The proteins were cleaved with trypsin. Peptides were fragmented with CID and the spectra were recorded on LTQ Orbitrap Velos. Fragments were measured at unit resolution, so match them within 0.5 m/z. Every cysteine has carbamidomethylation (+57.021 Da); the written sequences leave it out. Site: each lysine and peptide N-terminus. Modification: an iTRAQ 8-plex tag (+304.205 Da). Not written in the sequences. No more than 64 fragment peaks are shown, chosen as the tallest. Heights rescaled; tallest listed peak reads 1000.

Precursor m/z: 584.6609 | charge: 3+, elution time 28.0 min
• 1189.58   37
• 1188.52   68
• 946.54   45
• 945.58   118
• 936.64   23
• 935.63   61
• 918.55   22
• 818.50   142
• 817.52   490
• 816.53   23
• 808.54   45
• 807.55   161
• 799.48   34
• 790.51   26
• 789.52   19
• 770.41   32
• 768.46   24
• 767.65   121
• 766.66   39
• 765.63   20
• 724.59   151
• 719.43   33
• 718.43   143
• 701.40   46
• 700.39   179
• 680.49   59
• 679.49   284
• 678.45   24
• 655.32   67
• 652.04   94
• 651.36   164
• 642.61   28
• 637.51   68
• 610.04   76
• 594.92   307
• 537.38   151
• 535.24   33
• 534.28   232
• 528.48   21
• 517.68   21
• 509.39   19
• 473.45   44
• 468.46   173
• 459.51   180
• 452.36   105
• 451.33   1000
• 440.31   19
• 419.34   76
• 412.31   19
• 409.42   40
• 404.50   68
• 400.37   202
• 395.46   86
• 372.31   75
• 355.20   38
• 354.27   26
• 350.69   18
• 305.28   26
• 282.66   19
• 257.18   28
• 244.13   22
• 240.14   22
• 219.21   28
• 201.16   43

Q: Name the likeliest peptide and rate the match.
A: NDPSVQQDIK
Certainty: very strong

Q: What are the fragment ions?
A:
ion	m/z
b5-H2O 2+	400.37
y4 2+	404.50
b5 2+	409.42
b1	419.34
y1	451.33
y1 iso1	452.36
y5-H2O 2+	459.51
y5 2+	468.46
b6 2+	473.45
b2	534.28
b2 iso1	535.24
b7 2+	537.38
b8 2+	594.92
y8 2+	610.04
b9 2+	651.36
y3	679.49
y3 iso1	680.49
b4-H2O	700.39
b4	718.43
b4 iso1	719.43
y4-NH3	790.51
b5-H2O	799.48
y4	807.55
y4 iso1	808.54
b5	817.52
b5 iso1	818.50
y5-NH3	918.55
y5	935.63
y5 iso1	936.64
b6	945.58
b6 iso1	946.54
b8	1188.52
b8 iso1	1189.58

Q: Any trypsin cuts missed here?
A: None present.

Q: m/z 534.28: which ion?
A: The annotation at m/z 534.28 is b2, which stands for the first 2 residues (ND), charge 1+.

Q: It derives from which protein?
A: Endoplasmic reticulum chaperone BiP (Hspa5, P06761, Rattus norvegicus), residues 104 to 113.